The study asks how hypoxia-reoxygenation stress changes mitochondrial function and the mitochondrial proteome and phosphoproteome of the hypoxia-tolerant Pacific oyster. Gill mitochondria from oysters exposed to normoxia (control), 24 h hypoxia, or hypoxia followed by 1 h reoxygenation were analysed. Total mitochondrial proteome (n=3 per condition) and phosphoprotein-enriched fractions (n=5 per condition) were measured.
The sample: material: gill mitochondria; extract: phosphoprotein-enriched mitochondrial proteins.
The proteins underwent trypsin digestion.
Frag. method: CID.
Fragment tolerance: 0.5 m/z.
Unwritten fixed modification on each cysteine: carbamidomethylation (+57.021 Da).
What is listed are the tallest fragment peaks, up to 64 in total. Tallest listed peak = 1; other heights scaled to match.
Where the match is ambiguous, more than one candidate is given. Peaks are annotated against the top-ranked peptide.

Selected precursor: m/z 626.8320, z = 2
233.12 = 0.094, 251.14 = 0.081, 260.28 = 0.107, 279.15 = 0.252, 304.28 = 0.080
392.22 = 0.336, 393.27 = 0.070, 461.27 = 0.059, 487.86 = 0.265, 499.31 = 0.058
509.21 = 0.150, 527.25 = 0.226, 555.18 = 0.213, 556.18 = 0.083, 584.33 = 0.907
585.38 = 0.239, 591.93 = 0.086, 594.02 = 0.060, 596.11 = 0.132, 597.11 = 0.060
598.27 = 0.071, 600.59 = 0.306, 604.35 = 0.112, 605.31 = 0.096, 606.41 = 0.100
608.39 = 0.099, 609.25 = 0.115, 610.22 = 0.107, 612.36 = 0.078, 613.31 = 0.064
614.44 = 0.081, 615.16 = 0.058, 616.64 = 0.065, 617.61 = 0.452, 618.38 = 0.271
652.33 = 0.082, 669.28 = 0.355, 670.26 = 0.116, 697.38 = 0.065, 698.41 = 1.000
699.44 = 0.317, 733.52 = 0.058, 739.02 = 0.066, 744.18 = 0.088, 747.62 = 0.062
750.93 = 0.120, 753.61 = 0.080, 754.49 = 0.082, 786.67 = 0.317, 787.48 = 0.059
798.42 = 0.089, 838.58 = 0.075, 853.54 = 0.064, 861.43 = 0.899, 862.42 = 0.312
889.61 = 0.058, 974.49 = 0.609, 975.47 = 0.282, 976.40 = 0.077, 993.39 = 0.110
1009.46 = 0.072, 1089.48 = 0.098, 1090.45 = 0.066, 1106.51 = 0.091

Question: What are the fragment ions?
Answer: y2 (260.28), y5 (584.33), y6 (698.41), y7 (861.43), y8 (974.49), y8++ (487.86), b2 (279.15), b3 (392.22), b4 (555.18), b5 (669.28), b8 (993.39), b9 (1106.51), a2 (251.14), a4 (527.25), y9 or b9-NH3 (1089.48), p-H2O++ (617.61), b3 isotope (393.27), b4 isotope (556.18), y5 isotope (585.38), b5 isotope (670.26), y6 isotope (699.44), y7 isotope (862.42), y8 isotope (975.47)

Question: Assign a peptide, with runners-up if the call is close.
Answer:
* YDLYNPNILK (confidence 99%)